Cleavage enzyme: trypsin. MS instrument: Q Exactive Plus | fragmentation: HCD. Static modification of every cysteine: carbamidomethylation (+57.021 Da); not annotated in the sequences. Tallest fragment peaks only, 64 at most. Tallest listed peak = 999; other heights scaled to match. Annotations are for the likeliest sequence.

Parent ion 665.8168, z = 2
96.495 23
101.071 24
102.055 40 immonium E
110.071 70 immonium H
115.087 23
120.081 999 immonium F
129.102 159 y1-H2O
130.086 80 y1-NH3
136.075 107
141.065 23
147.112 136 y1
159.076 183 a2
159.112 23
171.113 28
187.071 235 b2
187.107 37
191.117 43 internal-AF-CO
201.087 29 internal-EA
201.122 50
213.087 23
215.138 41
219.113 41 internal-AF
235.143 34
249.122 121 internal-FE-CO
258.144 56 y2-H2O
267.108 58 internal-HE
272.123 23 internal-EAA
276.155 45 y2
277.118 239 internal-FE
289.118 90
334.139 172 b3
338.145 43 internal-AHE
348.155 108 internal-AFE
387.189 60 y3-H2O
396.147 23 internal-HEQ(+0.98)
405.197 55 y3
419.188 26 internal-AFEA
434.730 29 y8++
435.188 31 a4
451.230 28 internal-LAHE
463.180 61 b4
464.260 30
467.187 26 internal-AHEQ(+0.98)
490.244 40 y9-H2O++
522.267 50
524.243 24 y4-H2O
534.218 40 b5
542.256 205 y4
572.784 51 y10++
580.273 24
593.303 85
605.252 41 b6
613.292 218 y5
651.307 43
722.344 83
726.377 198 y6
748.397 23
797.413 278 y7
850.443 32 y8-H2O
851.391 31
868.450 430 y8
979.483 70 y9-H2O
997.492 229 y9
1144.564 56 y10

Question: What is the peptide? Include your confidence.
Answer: DAFEAALAHEQ(+0.98)K [confident, 99%]

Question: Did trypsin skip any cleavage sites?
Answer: There are none.